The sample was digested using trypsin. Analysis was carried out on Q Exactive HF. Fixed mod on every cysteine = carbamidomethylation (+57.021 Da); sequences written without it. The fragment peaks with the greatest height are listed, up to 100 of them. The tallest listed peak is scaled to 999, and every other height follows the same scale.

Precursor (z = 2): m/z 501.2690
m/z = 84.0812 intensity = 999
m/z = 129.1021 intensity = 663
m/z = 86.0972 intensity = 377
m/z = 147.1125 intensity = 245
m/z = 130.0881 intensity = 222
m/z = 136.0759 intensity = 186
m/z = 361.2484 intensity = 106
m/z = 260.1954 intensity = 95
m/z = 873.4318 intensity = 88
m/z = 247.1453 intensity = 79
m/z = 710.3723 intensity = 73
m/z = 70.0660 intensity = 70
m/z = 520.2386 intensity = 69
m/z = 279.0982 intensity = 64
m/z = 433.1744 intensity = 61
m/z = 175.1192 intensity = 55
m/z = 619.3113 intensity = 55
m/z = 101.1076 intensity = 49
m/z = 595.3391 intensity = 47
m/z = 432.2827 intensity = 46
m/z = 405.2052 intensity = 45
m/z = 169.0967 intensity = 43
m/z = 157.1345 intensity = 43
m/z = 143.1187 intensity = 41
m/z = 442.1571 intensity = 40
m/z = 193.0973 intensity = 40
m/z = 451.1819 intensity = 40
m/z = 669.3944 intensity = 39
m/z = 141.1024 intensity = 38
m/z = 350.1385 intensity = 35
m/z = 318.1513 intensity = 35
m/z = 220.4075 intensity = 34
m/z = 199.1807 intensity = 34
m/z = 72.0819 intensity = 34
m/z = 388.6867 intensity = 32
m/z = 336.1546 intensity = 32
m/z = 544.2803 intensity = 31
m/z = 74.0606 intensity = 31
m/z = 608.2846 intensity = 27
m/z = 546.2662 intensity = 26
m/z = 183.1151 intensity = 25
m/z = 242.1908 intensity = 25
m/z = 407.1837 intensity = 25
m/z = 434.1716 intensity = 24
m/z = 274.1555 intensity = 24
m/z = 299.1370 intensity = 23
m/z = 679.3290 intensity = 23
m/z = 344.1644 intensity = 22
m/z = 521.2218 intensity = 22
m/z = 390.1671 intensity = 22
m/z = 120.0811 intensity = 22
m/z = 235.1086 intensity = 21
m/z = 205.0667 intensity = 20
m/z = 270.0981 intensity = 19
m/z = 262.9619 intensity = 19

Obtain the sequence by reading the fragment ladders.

The neutral mass is 1000.523 Da for the 2+ precursor at m/z 501.2690.

From a start of water plus a proton (19.018), the y ions read from the C-terminal end:
y1 147.1125: +128.0947 = K
y2 260.1954: +113.0829 = L/I
y3 361.2484: +101.0530 = T
y4 432.2827: +71.0343 = A
y5 595.3391: +163.0564 = Y
y6 710.3723: +115.0332 = D
y7 873.4318: +163.0595 = Y
Gap from the last y ion to MH+: 128.10 = K

The spectrum is assigned to KYDYATLK, calculated mass 1000.523 Da. The ladders do not distinguish L from I.

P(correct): 0.99
Fragment assignments: 84.08: Imm-K-NH3, 129.10: y1-H2O, 86.10: Imm-L/I, 147.11: y1, 130.09: y1-NH3, 136.08: Imm-Y, 361.25: y3, 260.20: y2, 873.43: y7, 710.37: y6, 101.11: a1, 595.34: y5, 432.28: y4, 442.16: YDY internal, 451.18: DYAT internal, 336.15: YAT internal, 74.06: Imm-T, 274.16: b2-H2O, 390.17: b3-NH3